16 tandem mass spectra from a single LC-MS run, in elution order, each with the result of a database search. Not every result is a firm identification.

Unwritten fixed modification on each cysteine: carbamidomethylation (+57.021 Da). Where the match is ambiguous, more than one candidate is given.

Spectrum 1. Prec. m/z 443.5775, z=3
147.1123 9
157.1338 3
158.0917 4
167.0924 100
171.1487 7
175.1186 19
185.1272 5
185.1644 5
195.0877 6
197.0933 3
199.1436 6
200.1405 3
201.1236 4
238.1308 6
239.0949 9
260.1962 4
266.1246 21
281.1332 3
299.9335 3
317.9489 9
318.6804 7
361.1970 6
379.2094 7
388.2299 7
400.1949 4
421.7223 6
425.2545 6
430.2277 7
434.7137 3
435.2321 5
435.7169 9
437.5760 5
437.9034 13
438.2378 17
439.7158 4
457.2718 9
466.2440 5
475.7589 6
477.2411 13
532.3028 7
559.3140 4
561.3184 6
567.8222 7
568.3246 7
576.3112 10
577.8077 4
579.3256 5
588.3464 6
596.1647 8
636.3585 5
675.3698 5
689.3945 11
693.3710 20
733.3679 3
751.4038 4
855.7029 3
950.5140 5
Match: HQISGLAARGYR (0.65)
Peaks accounted for: 158.09 y1-NH3, 175.12 y1, 238.13 a2, 266.12 b2, 318.68 b6++, 361.20 b3-H2O, 379.21 b3, 437.58 p-H2O+++, 437.90 p-NH3+++, 438.24 p-NH3+++ iso1, 466.24 b4, 475.76 y9++, 532.30 y10++, 577.81 b11++, 693.37 y6, 950.51 y9

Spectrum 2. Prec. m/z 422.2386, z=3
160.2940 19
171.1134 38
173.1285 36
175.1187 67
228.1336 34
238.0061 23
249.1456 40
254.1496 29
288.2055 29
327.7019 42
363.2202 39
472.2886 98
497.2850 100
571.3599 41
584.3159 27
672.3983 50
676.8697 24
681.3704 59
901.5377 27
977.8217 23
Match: INLAATPSPQPR (0.90)
Calculated monoisotopic mass: 1263.6935 Da; Residues the ladder does not order: I1-N2, L3-T6, P9-P11
Peaks accounted for: 175.12 y1, 228.13 b2, 249.15 y4++, 497.29 y4, 584.32 y5, 681.37 y6

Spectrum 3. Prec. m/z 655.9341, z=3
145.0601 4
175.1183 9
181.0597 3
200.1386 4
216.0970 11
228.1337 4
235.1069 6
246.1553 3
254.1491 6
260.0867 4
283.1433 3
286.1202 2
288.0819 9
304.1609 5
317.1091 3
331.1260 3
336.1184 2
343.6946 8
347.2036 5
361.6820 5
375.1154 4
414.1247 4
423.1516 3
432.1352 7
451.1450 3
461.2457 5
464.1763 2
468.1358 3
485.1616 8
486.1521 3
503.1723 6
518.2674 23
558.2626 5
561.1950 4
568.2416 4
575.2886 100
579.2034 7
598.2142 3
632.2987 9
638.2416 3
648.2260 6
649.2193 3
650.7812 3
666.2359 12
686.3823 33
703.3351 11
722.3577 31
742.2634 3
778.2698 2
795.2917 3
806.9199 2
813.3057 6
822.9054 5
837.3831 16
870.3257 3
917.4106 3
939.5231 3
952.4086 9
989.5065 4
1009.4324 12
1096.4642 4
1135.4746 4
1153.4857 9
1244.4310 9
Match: SQDGDYFGSGDDFGGNTAR (0.99)
Calculated monoisotopic mass: 1964.7773 Da; Residues the ladder does not order: S1-Q2, G4-D5
Peaks accounted for: 145.06 internal GS, 175.12 y1, 216.10 b2, 246.16 y2, 260.09 internal SGD, 288.08 internal DGD, 317.11 internal GSGD, 331.13 b3, 336.12 internal GDY, 347.20 y3, 361.68 y7++, 375.12 internal SGDD, 451.15 internal DGDY, 461.25 y4, 485.16 b5-H2O, 503.17 b5, 518.27 y5, 558.26 y6-NH3, 568.24 y12-H2O++, 575.29 y6, 638.24 a6, 648.23 b6-H2O, 650.78 y13++, 666.24 b6, 722.36 y7, 795.29 b7-H2O, 813.31 b7, 837.38 y8, 870.33 b8, 952.41 y9, 1009.43 y10, 1096.46 y11, 1135.47 y12-H2O, 1153.49 y12, 1244.43 b12

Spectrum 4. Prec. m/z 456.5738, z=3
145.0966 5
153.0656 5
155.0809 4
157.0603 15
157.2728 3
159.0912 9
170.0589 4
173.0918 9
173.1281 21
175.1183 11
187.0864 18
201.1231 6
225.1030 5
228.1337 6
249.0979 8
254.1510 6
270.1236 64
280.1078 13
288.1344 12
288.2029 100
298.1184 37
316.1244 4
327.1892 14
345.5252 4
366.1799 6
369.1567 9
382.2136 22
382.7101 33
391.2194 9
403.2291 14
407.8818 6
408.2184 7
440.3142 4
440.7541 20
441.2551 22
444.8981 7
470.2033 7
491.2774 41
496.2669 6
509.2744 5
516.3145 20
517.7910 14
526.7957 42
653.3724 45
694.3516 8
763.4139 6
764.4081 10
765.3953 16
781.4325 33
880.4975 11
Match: EWATVQHLDLR (0.99)
Calculated monoisotopic mass: 1366.6993 Da; Residues the ladder does not order: E1-W2
Peaks accounted for: 145.10 internal AT-CO, 155.08 internal AT-H2O, 159.09 imm. W, 173.09 internal AT, 173.13 internal TV-CO, 175.12 y1, 201.12 internal TV, 228.13 internal VQ, 288.13 a2, 288.20 y2, 298.12 b2-H2O, 327.19 y5++, 366.18 internal HLD, 369.16 b3-H2O, 382.21 y6-H2O++, 382.71 y6-NH3++, 391.22 y6++, 403.23 y3, 440.75 y7++, 470.20 b4-H2O, 491.28 y8++, 516.31 y4, 517.79 y9-H2O++, 526.80 y9++, 653.37 y5, 763.41 y6-H2O, 764.41 y6-NH3, 781.43 y6, 880.50 y7

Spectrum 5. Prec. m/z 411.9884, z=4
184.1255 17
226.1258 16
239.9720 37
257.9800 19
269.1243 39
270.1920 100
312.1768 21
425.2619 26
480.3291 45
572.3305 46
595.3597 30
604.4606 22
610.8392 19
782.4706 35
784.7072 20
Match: RLPLDPGNPLFLHR (0.99)
Calculated monoisotopic mass: 1643.9260 Da; Residues the ladder does not order: R1-L2, P6-N8, P9-L10, H13-R14
Peaks accounted for: 184.13 b3++, 269.12 internal PGN, 270.19 b2, 312.18 y2, 425.26 y3, 480.33 b4, 572.33 y4, 595.36 b5, 610.84 b11++, 782.47 y6

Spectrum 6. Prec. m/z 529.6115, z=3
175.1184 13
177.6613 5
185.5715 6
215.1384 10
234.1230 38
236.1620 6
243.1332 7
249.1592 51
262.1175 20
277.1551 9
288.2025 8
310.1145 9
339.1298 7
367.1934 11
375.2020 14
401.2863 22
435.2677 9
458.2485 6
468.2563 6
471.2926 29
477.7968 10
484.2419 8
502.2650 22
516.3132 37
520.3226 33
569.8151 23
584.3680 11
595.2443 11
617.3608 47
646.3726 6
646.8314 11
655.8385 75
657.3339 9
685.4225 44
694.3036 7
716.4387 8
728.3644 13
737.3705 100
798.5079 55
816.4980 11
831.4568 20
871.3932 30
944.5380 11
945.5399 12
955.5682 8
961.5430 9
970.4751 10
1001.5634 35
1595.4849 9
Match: LYGDHGLDVTDLIR (0.99)
Calculated monoisotopic mass: 1585.8100 Da; Residues the ladder does not order: G3-D4
Peaks accounted for: 175.12 y1, 249.16 a2, 277.16 b2, 288.20 y2, 310.11 internal GDH, 401.29 y3, 516.31 y4, 569.82 y10++, 617.36 y5, 646.83 y12-H2O++, 655.84 y12++, 728.36 y13-H2O++, 737.37 y13++, 831.46 y7, 871.39 b8, 944.54 y8, 945.54 y8 iso1, 1001.56 y9

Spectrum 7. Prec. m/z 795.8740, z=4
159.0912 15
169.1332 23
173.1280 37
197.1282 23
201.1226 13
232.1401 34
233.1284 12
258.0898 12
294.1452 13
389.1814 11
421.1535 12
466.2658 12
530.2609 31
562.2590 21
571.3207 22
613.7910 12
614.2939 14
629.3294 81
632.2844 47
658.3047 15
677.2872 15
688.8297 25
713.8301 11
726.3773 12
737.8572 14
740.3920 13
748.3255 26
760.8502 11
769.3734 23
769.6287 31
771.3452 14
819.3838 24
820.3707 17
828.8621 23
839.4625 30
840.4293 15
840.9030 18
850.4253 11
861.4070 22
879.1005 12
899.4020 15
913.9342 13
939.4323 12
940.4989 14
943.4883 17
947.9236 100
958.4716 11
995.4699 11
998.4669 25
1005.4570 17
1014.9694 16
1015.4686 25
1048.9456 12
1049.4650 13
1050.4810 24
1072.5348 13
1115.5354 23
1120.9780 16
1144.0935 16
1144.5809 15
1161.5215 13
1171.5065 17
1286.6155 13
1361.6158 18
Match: VPPTAYPLTGSSDPCYIEAYHLADTNDGR (0.99)
Calculated monoisotopic mass: 3179.4506 Da; Residues the ladder does not order: V1-P2, P3-A5, G10-S11, S12-D13, E18-A19, T25-D27, G28-R29
Peaks accounted for: 169.13 a2, 197.13 b2, 232.14 y2, 258.09 internal PC, 421.15 internal PCY, 466.27 b5, 530.26 internal PPTAY, 562.26 y5, 629.33 b6, 632.28 y16+++, 677.29 y6, 726.38 b7, 737.86 y13++, 748.33 y7, 819.38 y14++, 839.46 b8, 861.41 y8, 899.40 y15++, 940.50 b9, 947.92 y16++, 998.47 y9, 1048.95 y18++, 1120.98 y20++, 1161.52 y10, 1171.51 y21++, 1286.62 b13, 1361.62 y12

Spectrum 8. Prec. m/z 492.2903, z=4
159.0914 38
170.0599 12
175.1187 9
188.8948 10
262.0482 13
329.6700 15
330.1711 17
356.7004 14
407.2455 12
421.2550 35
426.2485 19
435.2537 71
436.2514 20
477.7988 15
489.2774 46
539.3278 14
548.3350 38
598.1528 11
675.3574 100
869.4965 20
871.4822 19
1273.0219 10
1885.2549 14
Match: HLGLHTPIIIPVWSQVR (0.45); alternatively HIGIHTPIIIPVWSQVR (0.45)
Mass alone cannot separate the I and L versions.
Peaks accounted for for the leading candidate: 159.09 imm. W, 175.12 y1, 329.67 y5-NH3++, 421.26 b4, 426.25 b8-H2O++, 435.25 b8++, 489.28 y4, 539.33 b10-H2O++, 548.34 b10++, 675.36 y5, 869.50 b8, 871.48 y7

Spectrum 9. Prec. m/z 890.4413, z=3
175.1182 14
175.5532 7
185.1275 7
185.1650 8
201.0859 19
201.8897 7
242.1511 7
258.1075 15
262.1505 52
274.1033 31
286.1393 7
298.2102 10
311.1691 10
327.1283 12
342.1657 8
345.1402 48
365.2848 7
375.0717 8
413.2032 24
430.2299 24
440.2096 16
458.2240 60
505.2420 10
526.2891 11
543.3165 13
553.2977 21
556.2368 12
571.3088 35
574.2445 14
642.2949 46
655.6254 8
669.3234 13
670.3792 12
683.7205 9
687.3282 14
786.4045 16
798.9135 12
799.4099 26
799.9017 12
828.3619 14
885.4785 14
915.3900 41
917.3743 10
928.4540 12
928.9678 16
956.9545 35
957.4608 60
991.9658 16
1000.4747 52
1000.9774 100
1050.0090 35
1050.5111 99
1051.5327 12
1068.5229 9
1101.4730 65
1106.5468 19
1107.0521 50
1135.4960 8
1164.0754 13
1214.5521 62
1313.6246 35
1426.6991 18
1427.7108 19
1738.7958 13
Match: none found

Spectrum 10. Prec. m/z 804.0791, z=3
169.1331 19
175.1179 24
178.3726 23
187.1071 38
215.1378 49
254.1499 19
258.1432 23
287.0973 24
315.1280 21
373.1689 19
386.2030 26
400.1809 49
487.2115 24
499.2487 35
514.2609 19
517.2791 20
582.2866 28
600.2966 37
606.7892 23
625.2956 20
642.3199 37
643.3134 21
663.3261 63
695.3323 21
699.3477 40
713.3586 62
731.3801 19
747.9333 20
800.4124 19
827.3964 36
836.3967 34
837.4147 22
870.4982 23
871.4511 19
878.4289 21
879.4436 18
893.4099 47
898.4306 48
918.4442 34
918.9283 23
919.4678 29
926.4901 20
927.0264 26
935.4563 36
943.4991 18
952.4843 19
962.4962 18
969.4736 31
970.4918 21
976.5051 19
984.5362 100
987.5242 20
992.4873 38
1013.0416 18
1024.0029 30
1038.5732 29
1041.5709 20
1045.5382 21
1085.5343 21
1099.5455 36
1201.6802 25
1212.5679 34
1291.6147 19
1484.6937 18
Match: SVAQQQAGGAADQLASLSLGDNIVP (0.90)
Calculated monoisotopic mass: 2409.2136 Da; Residues the ladder does not order: S1-V2, D12-Q13, L14-I23, V24-P25
Peaks accounted for: 187.11 b2, 215.14 y2, 258.14 b3, 287.10 internal GDN, 315.13 internal ADQ, 373.17 internal SLGD, 386.20 b4, 400.18 internal LGDN, 514.26 b5, 625.30 b6-NH3, 642.32 b6, 713.36 b7, 827.40 b9, 898.43 b10, 969.47 b11, 1212.57 b13

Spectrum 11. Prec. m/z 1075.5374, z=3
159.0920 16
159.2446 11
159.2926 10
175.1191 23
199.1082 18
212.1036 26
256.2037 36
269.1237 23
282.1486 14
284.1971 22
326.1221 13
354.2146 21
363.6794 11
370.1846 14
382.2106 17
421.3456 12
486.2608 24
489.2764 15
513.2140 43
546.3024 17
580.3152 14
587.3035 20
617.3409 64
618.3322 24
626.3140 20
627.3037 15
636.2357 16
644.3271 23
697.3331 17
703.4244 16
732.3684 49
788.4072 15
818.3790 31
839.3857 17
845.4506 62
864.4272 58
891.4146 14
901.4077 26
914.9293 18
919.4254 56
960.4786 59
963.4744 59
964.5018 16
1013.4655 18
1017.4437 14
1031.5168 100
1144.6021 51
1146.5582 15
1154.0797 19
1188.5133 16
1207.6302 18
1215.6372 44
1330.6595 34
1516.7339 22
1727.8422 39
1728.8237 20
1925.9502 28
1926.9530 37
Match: no reliable match

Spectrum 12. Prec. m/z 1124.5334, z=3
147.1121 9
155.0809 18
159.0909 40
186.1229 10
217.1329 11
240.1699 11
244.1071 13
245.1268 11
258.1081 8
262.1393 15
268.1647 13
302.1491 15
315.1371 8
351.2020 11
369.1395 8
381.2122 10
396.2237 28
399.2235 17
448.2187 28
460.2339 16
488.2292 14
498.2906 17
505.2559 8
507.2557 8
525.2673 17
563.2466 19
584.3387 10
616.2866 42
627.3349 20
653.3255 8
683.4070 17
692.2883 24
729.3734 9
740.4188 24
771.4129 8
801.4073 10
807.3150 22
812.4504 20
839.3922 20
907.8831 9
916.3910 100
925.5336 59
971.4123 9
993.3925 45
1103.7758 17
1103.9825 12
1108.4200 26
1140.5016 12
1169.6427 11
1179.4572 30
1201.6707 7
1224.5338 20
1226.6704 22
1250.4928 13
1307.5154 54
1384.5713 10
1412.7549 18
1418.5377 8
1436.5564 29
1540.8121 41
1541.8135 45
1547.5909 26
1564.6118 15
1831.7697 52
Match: GKPTSLVELPFGWQPGIQEGAADWDEDWDK (0.99)
Calculated monoisotopic mass: 3370.5782 Da; Residues the ladder does not order: G1-K2, P3-L6, P10-G12, P15-I17
Peaks accounted for: 147.11 y1, 155.08 internal PG, 159.09 imm. W, 186.12 b2, 217.13 internal PF-CO, 244.11 internal GW, 245.13 internal PF, 258.11 internal QE, 262.14 y2, 268.16 internal PGI, 302.15 internal PFG, 396.22 internal QPGI, 399.22 internal PTSL, 448.22 y3, 488.23 internal PFGW, 498.29 internal PTSLV, 525.27 internal PGIQE, 563.25 y4, 584.34 b6, 616.29 internal PFGWQ, 627.33 internal PTSLVE, 683.41 b7, 692.29 y5, 807.32 y6, 812.45 b8, 907.88 y16-NH3++, 916.39 y16++, 925.53 b9, 971.41 y17-H2O++, 993.39 y7, 1108.42 y8, 1179.46 y9, 1226.67 b12, 1250.49 y10, 1307.52 y11, 1412.75 b13, 1418.54 y12-H2O, 1436.56 y12, 1540.81 b14, 1541.81 b14 iso1, 1547.59 y13-NH3, 1564.61 y13, 1831.77 y16

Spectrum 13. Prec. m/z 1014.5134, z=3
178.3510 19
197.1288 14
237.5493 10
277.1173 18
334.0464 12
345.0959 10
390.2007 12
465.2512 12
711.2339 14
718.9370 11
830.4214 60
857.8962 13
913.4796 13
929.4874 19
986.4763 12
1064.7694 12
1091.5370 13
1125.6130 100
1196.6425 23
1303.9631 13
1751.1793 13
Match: FELPPETVAAGDEFAASLAPVVPESEQLK (0.90)
Calculated monoisotopic mass: 3040.5281 Da; From protein: (thale cress) hypothetical protein (AXX17_At5g56720, A0A178UDG0); Position in protein: 234-262; Species: Arabidopsis thaliana; Residues the ladder does not order: F1-E2, P4-L18, P20-V21, P23-K29
Peaks accounted for: 197.13 internal PV, 277.12 b2, 390.20 b3, 465.25 y8++, 830.42 y7, 929.49 y8, 1125.61 y10, 1196.64 y11

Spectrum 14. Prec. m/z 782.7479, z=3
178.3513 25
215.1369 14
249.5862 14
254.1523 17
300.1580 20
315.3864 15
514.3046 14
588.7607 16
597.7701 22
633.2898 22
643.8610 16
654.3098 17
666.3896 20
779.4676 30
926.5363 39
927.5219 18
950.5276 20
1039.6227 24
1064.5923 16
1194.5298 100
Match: LEGLPGVLFILPDSYVDQENK (0.90)
Calculated monoisotopic mass: 2345.2155 Da; Residues the ladder does not order: L1-G3, L4-V7, P12-V16, D17-K21
Peaks accounted for: 215.14 a2, 254.15 internal PGV, 300.16 b3, 514.30 internal PGVLF, 588.76 y10-H2O++, 597.77 y10++, 633.29 y5, 654.31 y11++, 666.39 b7, 779.47 b8, 926.54 b9, 1039.62 b10, 1194.53 y10

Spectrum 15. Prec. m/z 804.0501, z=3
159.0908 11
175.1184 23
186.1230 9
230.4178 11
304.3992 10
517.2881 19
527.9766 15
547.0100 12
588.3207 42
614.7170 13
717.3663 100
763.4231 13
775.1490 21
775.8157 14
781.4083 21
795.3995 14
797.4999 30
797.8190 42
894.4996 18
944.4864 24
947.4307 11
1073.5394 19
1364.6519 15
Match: GGGDFIDDGLVGSFENIEAGWVR (0.90)
Calculated monoisotopic mass: 2409.1237 Da; Residues the ladder does not order: G1-V11, G12-F14, N16-I17, G20-V22
Peaks accounted for: 159.09 imm. W, 175.12 y1, 517.29 y4, 588.32 y5, 717.37 y6, 944.49 y8, 1073.54 y9, 1364.65 y12

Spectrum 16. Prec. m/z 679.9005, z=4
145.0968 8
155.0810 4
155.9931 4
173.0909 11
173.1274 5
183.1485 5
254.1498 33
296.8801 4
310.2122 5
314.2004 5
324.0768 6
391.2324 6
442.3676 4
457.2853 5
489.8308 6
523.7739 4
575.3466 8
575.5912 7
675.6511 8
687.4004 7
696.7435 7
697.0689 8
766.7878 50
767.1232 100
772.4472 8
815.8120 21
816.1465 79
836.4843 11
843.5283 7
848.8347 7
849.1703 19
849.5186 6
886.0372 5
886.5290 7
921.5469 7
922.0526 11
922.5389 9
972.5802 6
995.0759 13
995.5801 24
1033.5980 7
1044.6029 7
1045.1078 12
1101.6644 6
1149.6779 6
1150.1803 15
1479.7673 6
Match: ATVFPLVFAVKAVASGSVEVIRQLSK (0.90)
Calculated monoisotopic mass: 2715.5687 Da; Residues the ladder does not order: A1-T2, P5-L6, A12-V13, A14-V18, V20-K26
Peaks accounted for: 145.10 a2, 155.08 b2-H2O, 173.09 b2, 254.15 b3-H2O, 310.21 internal PLV, 457.29 y4-H2O, 675.65 p-NH3++++, 687.40 y13++, 696.74 y20+++, 766.79 y22+++, 767.12 y22+++ iso1, 772.45 y15++, 815.81 y23+++, 836.48 y16++, 843.53 y7, 848.83 y24+++, 849.17 y24+++ iso1, 886.04 y17++, 921.55 y18++, 922.05 y18++ iso1, 972.58 y8, 995.08 y19++, 995.58 y19++ iso1, 1044.60 y20++, 1045.11 y20++ iso1, 1149.68 y22++, 1150.18 y22++ iso1

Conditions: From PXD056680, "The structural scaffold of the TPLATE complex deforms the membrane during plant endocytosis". The origin of the sample is Arabidopsis thaliana. The study determines the structure and flexibility of the plant TPLATE endocytic complex by integrative structural approaches including crosslinking mass spectrometry. Digestion protease: trypsin.